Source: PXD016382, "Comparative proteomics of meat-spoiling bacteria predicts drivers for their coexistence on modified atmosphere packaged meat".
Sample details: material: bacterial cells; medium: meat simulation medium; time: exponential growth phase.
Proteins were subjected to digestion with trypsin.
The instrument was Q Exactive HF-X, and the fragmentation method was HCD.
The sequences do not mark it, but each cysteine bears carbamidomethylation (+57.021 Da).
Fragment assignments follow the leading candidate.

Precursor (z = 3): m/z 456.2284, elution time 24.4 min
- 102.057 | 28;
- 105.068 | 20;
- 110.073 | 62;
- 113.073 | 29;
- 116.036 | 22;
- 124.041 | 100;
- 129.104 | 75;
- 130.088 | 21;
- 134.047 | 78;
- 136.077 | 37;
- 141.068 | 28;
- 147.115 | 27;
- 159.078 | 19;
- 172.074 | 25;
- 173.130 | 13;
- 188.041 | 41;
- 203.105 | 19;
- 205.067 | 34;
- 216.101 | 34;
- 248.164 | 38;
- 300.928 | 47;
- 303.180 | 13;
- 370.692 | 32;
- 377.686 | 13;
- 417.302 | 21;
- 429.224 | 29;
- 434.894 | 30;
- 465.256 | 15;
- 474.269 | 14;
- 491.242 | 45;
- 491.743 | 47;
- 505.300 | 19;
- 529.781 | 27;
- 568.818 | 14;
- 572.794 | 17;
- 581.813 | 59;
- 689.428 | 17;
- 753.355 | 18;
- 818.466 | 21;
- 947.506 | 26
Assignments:
m/z 102.057: immonium E
m/z 129.104: y1-H2O
m/z 130.088: y1-NH3
m/z 141.068: b2-CH4SO
m/z 147.115: y1
m/z 205.067: b2
m/z 248.164: y2
m/z 434.894: parent-CH4SO 3+
m/z 465.256: y8-H2O 2+
m/z 474.269: y8 2+
m/z 505.300: y4
m/z 529.781: y9-NH3 2+
m/z 572.794: y10-H2O 2+
m/z 581.813: y10 2+
m/z 689.428: y6
m/z 818.466: y7
m/z 947.506: y8
Proposed peptide: GM[+15.9949]SQEEALKETK
ID confidence: 99%
Competing matches: none in contention
Elemental formula: C55H95N15O23S | Calculated mass: 1365.6446 Da | Precursor error: +13.7 ppm | Share of listed intensity explained: 39% | Protein's organism: Carnobacterium maltaromaticum | Measured neutral mass: 1365.663 Da | Order taken from the database: G1-M2, S3-Q4, A7-L8, K9-E10